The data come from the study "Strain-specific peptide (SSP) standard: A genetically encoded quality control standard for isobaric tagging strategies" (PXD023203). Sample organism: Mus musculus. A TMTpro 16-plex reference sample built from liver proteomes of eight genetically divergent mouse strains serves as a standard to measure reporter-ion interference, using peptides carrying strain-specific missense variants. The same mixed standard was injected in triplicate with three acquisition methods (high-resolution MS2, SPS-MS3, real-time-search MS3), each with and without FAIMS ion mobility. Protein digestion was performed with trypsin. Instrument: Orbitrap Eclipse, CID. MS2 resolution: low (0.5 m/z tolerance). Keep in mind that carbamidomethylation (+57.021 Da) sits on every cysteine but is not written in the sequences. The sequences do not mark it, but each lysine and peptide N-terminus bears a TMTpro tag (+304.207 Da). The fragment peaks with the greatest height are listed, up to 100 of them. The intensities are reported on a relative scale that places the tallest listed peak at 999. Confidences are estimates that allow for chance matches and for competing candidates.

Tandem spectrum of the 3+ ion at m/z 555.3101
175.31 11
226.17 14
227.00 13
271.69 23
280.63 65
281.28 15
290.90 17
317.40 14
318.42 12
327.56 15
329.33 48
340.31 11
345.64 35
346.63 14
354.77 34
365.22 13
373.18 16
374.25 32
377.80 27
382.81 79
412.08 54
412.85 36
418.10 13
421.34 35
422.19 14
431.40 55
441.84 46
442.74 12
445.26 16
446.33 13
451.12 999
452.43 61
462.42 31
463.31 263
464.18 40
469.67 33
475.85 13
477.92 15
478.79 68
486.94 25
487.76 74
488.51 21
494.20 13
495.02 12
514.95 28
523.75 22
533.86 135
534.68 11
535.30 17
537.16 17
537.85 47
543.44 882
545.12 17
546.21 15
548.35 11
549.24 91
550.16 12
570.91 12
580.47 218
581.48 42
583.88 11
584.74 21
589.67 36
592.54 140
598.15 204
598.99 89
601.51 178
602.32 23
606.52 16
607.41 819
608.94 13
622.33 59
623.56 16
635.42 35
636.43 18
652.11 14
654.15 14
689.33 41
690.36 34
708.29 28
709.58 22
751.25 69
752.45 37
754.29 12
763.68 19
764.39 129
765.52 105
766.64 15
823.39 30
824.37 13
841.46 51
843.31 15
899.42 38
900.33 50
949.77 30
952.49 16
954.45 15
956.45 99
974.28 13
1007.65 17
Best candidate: GTPPPSDQEK
Estimated probability: 0.99
Formula: C60[13C]14H120N14[15N]4O24; Precursor error: +0.6 ppm; Share of listed intensity explained: 52%; Backbone bonds with an ion: 6 of 9; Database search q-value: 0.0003; Order not shown by the fragments: G1-T2
Marked peaks: 377.80 = b5^2, 421.34 = b6^2, 451.12 = y1, 463.31 = b2, 464.18 = b2 isotope, 478.79 = b7^2, 533.86 = b8-18^2, 549.24 = p-18^3, 580.47 = y2, 581.48 = y2 isotope, 592.54 = y8-18^2, 598.15 = b9-18^2, 601.51 = y8^2, 607.41 = b9^2, 823.39 = y4, 824.37 = y4 isotope, 841.46 = b6, 956.45 = b7